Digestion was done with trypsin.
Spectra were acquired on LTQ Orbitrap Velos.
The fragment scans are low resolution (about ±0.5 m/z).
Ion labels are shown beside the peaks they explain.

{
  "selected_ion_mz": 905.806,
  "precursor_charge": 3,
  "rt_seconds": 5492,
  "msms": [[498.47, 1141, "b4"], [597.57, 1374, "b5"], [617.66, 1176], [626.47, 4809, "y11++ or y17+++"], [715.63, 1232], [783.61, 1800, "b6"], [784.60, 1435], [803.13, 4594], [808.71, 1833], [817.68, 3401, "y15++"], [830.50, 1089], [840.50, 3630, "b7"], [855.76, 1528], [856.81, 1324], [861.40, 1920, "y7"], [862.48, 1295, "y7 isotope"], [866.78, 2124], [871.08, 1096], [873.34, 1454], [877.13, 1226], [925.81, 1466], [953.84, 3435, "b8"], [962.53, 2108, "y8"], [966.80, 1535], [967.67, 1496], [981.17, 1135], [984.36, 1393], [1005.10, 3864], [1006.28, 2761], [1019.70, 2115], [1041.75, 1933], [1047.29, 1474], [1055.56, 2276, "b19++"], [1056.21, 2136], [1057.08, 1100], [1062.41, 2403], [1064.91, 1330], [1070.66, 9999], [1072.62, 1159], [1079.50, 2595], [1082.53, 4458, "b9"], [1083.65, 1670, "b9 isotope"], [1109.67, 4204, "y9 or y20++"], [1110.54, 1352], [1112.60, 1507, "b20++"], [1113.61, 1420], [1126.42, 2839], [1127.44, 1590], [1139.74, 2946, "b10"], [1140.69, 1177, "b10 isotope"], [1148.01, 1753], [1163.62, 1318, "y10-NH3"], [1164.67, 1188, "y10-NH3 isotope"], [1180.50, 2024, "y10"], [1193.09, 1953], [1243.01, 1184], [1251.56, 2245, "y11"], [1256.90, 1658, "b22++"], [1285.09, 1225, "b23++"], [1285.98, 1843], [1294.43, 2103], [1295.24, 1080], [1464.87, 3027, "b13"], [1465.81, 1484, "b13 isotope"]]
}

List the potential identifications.
LIRDVWGIEGPIDAAFTRVNC[+57.0215]QGK
Confidence: 0.99

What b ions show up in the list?
b4, b5, b6, b7, b8, b9, b10, b13, b19, b20, b22 and b23.

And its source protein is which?
Vitronectin (VTN, Q3ZBS7), residues 191 to 214.